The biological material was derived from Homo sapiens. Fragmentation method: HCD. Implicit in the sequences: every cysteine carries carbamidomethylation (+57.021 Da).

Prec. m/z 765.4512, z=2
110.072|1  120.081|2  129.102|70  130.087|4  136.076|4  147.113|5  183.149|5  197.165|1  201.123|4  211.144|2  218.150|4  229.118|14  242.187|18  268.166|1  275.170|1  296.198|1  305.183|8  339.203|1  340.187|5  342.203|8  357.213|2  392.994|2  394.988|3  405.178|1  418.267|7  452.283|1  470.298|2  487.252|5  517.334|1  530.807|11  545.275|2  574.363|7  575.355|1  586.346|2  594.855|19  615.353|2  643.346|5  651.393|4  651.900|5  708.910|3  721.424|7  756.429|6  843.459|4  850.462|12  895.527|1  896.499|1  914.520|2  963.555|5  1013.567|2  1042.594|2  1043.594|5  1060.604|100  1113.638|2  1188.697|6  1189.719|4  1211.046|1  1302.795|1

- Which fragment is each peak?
  147.113 (y1 +K); 218.150 (y2 +A); 305.183 (y3 +S); 418.267 (y4 +L); 517.334 (y5 +V); 574.363 (y6 +G); 721.424 (y7 +F); 850.462 (y8 +E); 963.555 (y9 +I); 1060.604 (y10 +P); 530.807 (y10++); 1188.697 (y11 +K); 594.855 (y11++); 651.393 (y12++ +I); 708.910 (y13++ +D); 229.118 (b2 +ID); 342.203 (b3 +I); 470.298 (b4 +K); 1013.567 (b9); 129.102 (y1-H2O); 130.087 (y1-NH3); 1042.594 (y10-H2O); 586.346 (y11-NH3++); 452.283 (b4-H2O); 201.123 (a2); 183.149 (internal PI-CO); 211.144 (internal PI); 242.187 (internal IK); 340.187 (internal PIE); 357.213 (internal DIK); 643.346 (internal PIEFGV); 120.081 (imm(F)); 651.900 (y12++ iso1)

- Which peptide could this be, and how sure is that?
  1. IDIKPIEFGVLSAK [0.99]